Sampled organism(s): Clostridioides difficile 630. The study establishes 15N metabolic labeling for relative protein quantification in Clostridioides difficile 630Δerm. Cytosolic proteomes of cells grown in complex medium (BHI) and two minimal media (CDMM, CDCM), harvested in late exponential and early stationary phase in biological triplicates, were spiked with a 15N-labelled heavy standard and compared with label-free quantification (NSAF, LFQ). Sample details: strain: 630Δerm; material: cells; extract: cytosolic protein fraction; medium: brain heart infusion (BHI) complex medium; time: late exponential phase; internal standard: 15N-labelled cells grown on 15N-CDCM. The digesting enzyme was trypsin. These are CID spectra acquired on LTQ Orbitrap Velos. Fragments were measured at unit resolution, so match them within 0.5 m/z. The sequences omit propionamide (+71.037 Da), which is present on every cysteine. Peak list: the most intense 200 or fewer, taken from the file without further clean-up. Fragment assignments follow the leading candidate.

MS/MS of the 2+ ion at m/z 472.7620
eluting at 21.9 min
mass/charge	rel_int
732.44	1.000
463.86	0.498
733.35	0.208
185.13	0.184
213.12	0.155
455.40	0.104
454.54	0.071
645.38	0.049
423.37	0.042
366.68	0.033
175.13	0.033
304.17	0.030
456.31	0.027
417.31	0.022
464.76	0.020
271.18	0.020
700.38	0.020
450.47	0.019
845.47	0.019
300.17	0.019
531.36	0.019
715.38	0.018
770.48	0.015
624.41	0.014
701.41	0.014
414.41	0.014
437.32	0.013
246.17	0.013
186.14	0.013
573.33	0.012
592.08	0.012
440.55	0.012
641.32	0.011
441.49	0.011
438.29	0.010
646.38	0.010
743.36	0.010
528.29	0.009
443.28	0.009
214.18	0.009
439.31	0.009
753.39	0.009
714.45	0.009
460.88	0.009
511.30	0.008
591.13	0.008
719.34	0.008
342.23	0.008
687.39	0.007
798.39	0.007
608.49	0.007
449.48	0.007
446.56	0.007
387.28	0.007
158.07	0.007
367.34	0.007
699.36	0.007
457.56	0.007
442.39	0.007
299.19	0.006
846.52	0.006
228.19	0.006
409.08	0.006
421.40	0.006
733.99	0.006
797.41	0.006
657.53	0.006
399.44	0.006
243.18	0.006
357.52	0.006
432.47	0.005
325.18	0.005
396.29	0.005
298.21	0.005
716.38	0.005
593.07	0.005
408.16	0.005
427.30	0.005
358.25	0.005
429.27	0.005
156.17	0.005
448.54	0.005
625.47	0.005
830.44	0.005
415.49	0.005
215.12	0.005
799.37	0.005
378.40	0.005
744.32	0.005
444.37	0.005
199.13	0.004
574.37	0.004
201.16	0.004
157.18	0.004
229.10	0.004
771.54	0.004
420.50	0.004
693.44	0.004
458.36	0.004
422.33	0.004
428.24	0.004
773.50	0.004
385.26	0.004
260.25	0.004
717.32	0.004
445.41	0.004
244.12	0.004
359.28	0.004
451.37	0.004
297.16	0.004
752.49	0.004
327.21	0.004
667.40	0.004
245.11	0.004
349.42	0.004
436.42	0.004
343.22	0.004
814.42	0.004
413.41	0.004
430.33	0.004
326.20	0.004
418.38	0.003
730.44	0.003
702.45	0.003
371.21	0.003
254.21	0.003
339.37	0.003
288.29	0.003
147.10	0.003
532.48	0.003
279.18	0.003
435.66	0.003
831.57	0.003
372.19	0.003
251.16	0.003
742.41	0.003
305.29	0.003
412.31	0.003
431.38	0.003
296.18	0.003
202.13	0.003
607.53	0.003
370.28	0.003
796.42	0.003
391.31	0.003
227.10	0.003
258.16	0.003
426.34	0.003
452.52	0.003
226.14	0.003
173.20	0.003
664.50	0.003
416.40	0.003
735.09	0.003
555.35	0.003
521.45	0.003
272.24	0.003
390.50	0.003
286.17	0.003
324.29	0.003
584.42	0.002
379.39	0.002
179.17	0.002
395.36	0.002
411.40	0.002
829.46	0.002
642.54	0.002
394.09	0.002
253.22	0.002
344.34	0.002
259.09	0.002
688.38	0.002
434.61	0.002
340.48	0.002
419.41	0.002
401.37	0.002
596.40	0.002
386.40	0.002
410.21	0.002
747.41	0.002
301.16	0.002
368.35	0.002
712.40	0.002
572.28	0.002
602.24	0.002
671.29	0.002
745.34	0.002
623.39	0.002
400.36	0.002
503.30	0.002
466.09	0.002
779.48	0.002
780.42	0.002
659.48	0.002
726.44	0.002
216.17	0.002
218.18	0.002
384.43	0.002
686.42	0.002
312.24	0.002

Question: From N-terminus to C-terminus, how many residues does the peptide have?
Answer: A total of 8 residues.

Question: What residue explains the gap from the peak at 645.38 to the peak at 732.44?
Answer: Observed difference: 87.06. Matching residue: serine (S). Residue mass: 87.03.

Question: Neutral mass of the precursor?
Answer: The value is 943.509 Da, the product of (m/z − 1.00728) and 2.

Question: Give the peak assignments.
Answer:
y1 +R	175.13
y2 +E	304.17
y3 +I	417.31
y5 +NN	645.38
y6 +S	732.44
y6^2	366.68
y7^2 +I	423.37
b2 +VI	213.12
a2	185.13
precursor-H2O^2	463.86
y3 M+1	418.38
y5 M+1	646.38
y6 M+1	733.35

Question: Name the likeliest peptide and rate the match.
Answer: VISNNIER
How sure: 0.99

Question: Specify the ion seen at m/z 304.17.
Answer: The peak at m/z 304.17 is y2: the last 2 residues (ER), charge 1+.

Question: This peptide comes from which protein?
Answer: ATP-dependent DNA helicase PcrA (pcrA, Q18D66), residues 294 to 301.

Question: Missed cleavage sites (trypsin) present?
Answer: No.

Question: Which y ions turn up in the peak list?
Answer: y1, y2, y3, y5, y6 and y7.